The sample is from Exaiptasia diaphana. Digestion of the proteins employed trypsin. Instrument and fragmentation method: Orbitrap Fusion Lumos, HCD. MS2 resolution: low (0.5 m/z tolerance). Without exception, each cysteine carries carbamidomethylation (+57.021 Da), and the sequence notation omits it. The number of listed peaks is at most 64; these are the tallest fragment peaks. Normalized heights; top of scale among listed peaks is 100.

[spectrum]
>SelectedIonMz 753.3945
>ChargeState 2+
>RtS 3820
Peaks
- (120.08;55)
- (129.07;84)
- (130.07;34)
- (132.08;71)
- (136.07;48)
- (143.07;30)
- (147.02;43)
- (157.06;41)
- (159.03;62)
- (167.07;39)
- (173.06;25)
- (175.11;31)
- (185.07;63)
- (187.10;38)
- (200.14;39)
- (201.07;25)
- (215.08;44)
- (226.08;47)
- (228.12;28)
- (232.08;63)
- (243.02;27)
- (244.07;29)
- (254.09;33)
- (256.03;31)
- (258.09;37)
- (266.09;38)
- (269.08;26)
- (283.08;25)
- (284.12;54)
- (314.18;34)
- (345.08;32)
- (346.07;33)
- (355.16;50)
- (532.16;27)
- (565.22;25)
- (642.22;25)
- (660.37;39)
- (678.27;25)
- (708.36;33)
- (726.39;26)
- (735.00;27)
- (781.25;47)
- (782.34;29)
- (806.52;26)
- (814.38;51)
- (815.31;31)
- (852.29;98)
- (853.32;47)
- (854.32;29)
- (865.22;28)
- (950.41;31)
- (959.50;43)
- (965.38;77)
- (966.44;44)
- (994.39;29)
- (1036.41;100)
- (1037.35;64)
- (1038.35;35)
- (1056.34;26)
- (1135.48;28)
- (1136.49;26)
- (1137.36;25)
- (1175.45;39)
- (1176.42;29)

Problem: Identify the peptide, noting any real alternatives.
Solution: VSPSVALANCFAAAK (99%)

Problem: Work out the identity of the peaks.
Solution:
  120.08 imm(F)
  129.07 y1-H2O
  147.02 y1
  159.03 a2
  187.10 b2
  200.14 y2-H2O
  256.03 a3
  266.09 b3-H2O
  284.12 b3
  660.37 y13²⁺
  781.25 y7
  782.34 y7 13C
  852.29 y8
  853.32 y8 13C
  965.38 y9
  966.44 y9 13C
  1036.41 y10
  1037.35 y10 13C
  1135.48 y11

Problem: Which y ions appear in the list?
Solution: y1, y7, y8, y9, y10, y11 and y13.

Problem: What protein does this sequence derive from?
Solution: WSC domain-containing protein (A0A913WX31), residues 494 to 508.